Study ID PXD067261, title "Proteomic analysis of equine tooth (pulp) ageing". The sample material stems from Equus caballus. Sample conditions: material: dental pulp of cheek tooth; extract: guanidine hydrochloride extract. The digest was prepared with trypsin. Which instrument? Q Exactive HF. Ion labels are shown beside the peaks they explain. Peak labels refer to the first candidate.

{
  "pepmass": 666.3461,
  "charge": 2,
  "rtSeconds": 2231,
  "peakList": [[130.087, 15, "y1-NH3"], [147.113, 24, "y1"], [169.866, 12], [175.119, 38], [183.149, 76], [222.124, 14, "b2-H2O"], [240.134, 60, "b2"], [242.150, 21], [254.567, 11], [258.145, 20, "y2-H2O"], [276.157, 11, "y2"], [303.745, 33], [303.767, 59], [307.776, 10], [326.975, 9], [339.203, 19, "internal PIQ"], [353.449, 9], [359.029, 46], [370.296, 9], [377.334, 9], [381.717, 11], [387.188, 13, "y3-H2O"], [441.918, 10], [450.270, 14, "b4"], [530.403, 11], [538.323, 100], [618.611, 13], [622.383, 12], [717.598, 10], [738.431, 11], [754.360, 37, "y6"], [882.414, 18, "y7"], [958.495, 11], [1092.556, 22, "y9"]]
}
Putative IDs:
1) (pyro)-QKPIQTFTEEK, 0.99
Modifications: cyclisation to pyroglutamate on the N-terminus; Calculated monoisotopic mass: 1330.6769 Da; Error: +0.6 ppm; Intensity explained: 33%; Cleavages seen: 5 of 10; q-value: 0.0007; Observed mass: 1330.678 Da; Residues the ladder does not order: Q1-K2, P3-I4, T6-E9